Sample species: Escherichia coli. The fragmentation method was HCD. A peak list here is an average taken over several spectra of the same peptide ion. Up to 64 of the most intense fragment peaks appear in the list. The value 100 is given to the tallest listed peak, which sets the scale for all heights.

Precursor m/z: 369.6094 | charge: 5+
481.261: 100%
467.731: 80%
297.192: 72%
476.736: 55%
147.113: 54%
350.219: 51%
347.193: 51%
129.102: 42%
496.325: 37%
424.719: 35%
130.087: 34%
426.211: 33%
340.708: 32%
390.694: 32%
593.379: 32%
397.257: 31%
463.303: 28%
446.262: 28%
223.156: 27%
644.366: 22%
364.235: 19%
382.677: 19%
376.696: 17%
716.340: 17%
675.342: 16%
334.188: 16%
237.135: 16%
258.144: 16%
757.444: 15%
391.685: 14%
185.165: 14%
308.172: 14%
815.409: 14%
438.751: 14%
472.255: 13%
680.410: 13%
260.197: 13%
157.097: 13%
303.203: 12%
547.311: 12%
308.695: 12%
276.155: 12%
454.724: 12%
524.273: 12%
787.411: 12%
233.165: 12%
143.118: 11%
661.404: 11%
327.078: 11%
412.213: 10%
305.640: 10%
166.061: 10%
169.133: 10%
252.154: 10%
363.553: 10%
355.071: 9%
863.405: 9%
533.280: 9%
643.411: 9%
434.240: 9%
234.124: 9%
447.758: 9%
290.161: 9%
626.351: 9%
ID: GLHAYTHATLVSPVHLK (99%)
Share of listed intensity explained: 48%; Backbone bonds with an ion: 11 of 16; Taxon: Escherichia coli; Order not shown by the fragments: G1-H3, A4-H7
Identified fragments:
481.261: 100% ?
467.731: 80% b9-H2O 2+
297.192: 72% y5 2+
476.736: 55% b9 2+
147.113: 54% y1
350.219: 51% VHL internal
347.193: 51% ?
129.102: 42% y1-H2O
496.325: 37% y4
424.719: 35% ?
130.087: 34% y1-NH3
426.211: 33% b8 2+
340.708: 32% y6 2+
390.694: 32% b7 2+
593.379: 32% y5
397.257: 31% y3
463.303: 28% ?
446.262: 28% ?
223.156: 27% ?
644.366: 22% ?
364.235: 19% ?
382.677: 19% ?
376.696: 17% ?
716.340: 17% ?
675.342: 16% ?
334.188: 16% PVH internal
237.135: 16% VH internal
258.144: 16% ?
757.444: 15% ?
391.685: 14% ?
185.165: 14% ?
308.172: 14% b3
815.409: 14% ?
438.751: 14% ?
472.255: 13% ?
680.410: 13% y6
260.197: 13% y2
157.097: 13% ?
303.203: 12% ?
547.311: 12% ?
308.695: 12% ?
276.155: 12% ?
454.724: 12% ?
524.273: 12% ?
787.411: 12% ?
233.165: 12% ?
143.118: 11% a2
661.404: 11% ?
327.078: 11% ?
412.213: 10% ?
305.640: 10% ?
166.061: 10% ?
169.133: 10% ?
252.154: 10% ?
363.553: 10% ?
355.071: 9% ?
863.405: 9% ?
533.280: 9% b10 2+
643.411: 9% ?
434.240: 9% ?
234.124: 9% ?
447.758: 9% ?
290.161: 9% b3-H2O
626.351: 9% ?